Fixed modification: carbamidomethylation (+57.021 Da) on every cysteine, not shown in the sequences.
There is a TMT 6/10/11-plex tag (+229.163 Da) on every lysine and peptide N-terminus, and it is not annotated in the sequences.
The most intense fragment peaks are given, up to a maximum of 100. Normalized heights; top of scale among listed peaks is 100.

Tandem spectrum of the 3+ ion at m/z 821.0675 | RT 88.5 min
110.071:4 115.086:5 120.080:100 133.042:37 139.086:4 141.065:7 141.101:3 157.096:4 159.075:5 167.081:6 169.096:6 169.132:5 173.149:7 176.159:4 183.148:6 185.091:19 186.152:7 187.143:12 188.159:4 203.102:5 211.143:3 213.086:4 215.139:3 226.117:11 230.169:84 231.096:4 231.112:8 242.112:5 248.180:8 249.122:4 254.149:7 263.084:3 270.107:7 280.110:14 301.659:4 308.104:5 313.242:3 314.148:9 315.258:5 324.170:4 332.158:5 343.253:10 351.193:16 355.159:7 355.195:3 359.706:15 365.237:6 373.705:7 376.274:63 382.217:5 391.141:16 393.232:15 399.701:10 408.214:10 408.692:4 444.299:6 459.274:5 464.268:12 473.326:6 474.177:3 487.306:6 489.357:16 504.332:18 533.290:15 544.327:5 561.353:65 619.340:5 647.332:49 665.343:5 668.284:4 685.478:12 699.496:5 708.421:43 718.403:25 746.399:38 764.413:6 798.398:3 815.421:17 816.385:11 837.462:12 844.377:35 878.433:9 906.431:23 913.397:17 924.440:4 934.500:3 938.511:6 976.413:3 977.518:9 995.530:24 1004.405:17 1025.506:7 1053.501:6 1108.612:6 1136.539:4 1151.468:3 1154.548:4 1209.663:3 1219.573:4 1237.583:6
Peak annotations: imm(F) = 120.080 | imm(C(cam)) = 133.042 | internal-GT-H2O = 141.065 | internal-GT = 159.075 | internal-TT-H2O = 185.091 | internal-TL-CO = 187.143 | internal-TT = 203.102 | internal-TE-H2O = 213.086 | internal-TL = 215.139 | tag ion = 230.169 | internal-TE = 231.096 | internal-FT-H2O = 231.112 | internal-FT = 249.122 | internal-CF-CO = 280.110 | internal-CF = 308.104 | a1 = 365.237 | y1 = 376.274 | b1 = 393.232 | b2 = 464.268 | y2-NH3 = 487.306 | y2 = 504.332 | b3-H3PO4 = 533.290 | y3-NH3 = 544.327 | y3 = 561.353 | b4-H3PO4 = 647.332 | y4 = 708.421 | b5-H3PO4 = 746.399 | a5 = 816.385 | y5 = 837.462 | b5 = 844.377 | b6-H3PO4 = 906.431 | y6 = 938.511 | a6 = 976.413 | y7-H2O = 977.518 | y7 = 995.530 | b6 = 1004.405 | b7-H3PO4 = 1053.501 | y8 = 1108.612 | b7 = 1151.468 | b8-H3PO4 = 1154.548 | y9 = 1209.663
Interpretation: YAS[Phospho]NVCFTTLGTEFGQK (high)
Mass error: +0.2 ppm | Intensity explained: 66% | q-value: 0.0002 | Source protein: Sacsin (SACS, Q9NZJ4) | Position in protein: 2509-2525 | Species: Homo sapiens | Order not fixed by the main ion series: S3-V5

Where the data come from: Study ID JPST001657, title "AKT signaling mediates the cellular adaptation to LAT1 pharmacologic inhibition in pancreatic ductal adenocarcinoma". The origin of the sample is Homo sapiens. Protease for the digest: trypsin. Measured on Q Exactive.